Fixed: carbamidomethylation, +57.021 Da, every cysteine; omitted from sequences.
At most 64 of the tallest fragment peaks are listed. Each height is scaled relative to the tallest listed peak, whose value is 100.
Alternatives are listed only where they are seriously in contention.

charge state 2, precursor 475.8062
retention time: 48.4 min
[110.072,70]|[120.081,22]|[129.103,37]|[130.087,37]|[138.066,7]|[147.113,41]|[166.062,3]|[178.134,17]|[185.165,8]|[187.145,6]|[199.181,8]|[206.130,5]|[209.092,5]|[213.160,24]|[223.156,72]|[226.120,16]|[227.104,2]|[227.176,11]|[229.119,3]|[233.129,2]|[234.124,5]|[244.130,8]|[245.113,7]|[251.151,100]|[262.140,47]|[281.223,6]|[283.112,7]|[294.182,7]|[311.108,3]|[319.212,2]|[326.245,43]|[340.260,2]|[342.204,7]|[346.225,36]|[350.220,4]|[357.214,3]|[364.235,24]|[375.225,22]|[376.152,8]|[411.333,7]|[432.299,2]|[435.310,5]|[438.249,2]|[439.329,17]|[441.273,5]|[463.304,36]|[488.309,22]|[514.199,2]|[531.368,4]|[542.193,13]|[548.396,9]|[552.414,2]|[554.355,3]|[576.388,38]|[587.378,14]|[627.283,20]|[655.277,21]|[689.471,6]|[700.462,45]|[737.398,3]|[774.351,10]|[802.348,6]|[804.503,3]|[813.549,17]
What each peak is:
y1 147.113
y2 262.140
y3 375.225
y4 488.309
y5 587.378
y6 700.462
y7 813.549
b2 251.151
b3 364.235
b4 463.304
b5 576.388
b6 689.471
b7 804.503
y1-18 129.103
y1-17 130.087
y2-18 244.130
y2-17 245.113
y3-18 357.214
b3-18 346.225
a2 223.156
a4 435.310
a5 548.396
internal IV-28 185.165
internal LI-28 199.181
internal IV 213.160
internal LI 227.176
internal IN(+0.98) 229.119
internal LIV 326.245
internal LIN(+0.98) 342.204
internal LIVL 439.329
internal VLIN(+0.98) 441.273
immonium H 110.072
Leading candidate: HLIVLIN(+0.98)K, 0.99
Modifications: deamidation on N7
Calculated monoisotopic mass: 949.5961 Da
Error: +1.9 ppm
Matched intensity: 79%
Bond coverage: 7 of 7

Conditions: The origin of the sample is Homo sapiens. Enzymatic digestion was performed using trypsin. MS2 fragmentation method: HCD.